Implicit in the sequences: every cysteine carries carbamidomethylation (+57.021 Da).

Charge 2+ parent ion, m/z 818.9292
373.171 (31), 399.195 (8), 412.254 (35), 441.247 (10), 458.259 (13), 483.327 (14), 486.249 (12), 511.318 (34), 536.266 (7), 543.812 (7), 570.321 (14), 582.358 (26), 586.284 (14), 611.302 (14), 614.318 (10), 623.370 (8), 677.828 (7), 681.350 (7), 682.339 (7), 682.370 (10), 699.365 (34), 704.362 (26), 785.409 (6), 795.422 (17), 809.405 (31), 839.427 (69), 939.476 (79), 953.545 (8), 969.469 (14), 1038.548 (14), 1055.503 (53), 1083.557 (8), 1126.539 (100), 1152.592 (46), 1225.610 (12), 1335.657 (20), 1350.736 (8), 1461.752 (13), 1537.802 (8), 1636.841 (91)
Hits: {"VLAQVASEPSDVFFK": "90%"}
PTMs: none; Molecular formula: C76H117N17O23; Theoretical neutral mass: 1635.8508 Da; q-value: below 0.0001; Measured neutral mass: 1635.844 Da
Peaks accounted for: 412.254 is b4, 441.247 is y3, 483.327 is a5, 511.318 is b5, 582.358 is b6, 839.427 is y7, 1055.503 is y9, 1126.539 is y10, 1225.610 is y11, 1335.657 is y12-H2O, 1537.802 is y14
Likely also present: TGVDINVGSALYVSDK, charge 2, m/z 819.42; its peaks: 373.171 is b4, 611.302 is y5, 699.365 is b7, 795.422 is y7, 939.476 is y9, 1038.548 is y10, 1152.592 is y11

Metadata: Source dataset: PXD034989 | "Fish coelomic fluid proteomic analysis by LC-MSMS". Digestion enzyme: trypsin. Mass spectrometer used: timsTOF Pro.